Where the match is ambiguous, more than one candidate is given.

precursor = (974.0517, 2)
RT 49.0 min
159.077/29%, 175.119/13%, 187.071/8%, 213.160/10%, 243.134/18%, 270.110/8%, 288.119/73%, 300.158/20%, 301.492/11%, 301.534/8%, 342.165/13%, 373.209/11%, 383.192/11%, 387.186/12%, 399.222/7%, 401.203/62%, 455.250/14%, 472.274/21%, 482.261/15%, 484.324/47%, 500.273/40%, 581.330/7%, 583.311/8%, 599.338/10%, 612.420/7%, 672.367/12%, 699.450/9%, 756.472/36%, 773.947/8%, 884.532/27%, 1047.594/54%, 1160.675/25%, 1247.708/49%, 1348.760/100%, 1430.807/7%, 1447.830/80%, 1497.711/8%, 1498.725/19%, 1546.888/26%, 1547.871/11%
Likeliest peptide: TGELVVTSLYQGSKPLVR
Posterior probability: 99%
Modifications: none; Elemental formula: C87H147N23O27; Monoisotopic mass: 1946.0837 Da; Mass error: +2.7 ppm; Bond coverage: 14 of 17; Residues the ladder does not order: T1-G2, P15-V17
Peak annotations: 159.077: b2, 175.119: y1, 187.071: internal GE, 213.160: internal LV, 243.134: internal EL, 270.110: b3-18, 288.119: b3, 300.158: internal GEL, 373.209: a4, 383.192: b4-18, 399.222: internal GELV, 401.203: b4, 472.274: a5, 482.261: b5-18, 484.324: y4, 500.273: b5, 581.330: b6-18, 599.338: b6, 612.420: y5, 699.450: y6, 756.472: y7, 773.947: y14^2, 884.532: y8, 1047.594: y9, 1160.675: y10, 1247.708: y11, 1348.760: y12, 1430.807: y13-17, 1447.830: y13, 1546.888: y14

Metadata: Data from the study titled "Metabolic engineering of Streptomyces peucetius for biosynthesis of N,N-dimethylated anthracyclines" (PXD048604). The sample under study is from Streptomyces peucetius subsp. caesius. Peptides were produced with trypsin as the protease. MS2 spectra: HCD, acquired on Q Exactive HF.